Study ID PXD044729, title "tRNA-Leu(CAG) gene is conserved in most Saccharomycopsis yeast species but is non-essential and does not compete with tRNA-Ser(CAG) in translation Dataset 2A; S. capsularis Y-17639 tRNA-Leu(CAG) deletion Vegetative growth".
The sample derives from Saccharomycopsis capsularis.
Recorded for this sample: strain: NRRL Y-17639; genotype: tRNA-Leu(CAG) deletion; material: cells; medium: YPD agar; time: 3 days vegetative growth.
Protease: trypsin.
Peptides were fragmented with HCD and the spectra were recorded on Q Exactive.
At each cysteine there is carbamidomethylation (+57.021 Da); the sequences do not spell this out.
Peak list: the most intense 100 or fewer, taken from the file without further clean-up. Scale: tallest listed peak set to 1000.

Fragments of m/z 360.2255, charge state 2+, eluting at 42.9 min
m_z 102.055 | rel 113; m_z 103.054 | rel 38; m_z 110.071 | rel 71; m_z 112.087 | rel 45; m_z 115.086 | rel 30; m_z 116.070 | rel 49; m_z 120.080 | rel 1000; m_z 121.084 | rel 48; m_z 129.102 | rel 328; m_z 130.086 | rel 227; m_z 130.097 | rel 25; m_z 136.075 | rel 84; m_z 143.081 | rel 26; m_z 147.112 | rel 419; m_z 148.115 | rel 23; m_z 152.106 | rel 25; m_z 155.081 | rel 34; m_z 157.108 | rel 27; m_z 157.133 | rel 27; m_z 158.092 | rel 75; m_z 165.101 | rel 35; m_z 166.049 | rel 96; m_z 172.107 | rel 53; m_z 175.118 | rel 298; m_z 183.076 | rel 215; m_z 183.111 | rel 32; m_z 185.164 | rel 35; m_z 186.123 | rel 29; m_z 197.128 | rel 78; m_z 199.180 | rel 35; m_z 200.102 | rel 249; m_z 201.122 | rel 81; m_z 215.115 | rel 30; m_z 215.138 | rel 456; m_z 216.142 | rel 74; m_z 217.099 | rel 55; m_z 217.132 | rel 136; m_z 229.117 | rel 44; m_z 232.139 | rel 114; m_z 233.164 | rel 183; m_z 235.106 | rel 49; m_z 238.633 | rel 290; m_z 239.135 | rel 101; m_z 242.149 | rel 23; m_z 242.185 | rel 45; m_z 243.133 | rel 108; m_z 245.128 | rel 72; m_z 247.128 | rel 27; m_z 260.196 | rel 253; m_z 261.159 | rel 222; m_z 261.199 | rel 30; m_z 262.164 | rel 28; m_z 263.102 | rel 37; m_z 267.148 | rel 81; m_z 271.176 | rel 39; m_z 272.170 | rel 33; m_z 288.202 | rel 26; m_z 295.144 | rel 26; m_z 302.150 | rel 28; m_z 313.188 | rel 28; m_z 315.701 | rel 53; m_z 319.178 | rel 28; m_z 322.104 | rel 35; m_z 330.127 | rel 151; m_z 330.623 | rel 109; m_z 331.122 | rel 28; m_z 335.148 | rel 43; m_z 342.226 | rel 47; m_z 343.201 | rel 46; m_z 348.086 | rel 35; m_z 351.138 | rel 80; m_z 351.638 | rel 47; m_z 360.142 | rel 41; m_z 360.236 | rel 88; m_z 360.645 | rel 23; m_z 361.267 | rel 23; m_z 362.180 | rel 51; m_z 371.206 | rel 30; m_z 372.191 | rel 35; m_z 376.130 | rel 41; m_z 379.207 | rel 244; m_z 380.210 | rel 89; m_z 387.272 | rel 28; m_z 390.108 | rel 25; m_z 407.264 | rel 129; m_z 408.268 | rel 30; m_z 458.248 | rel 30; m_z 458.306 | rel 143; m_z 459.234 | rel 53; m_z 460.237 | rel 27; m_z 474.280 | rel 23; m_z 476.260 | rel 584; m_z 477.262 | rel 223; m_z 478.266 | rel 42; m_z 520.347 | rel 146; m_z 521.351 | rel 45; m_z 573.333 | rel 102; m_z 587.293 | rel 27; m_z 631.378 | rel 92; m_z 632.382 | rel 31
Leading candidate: AGAILFK (30%); alternatively AGAIFLK (5%)
Two adjacent residues could be the other way round.
Neutral mass: 718.436 Da
Ion assignments for the first candidate: 120.080 = immonium F | 147.112 = y1 | 129.102 = y1-H2O | 200.102 = b3 | 130.086 = y1-NH3 | 520.347 = y4 | 407.264 = y3 | 573.333 = b6 | 631.378 = y6-NH3 | 172.107 = a3 | 121.084 = immonium F isotope | 521.351 = y4 isotope | 632.382 = y6-NH3 isotope | 408.268 = y3 isotope | 313.188 = b4 | 148.115 = y1 isotope | 242.149 = internal GAI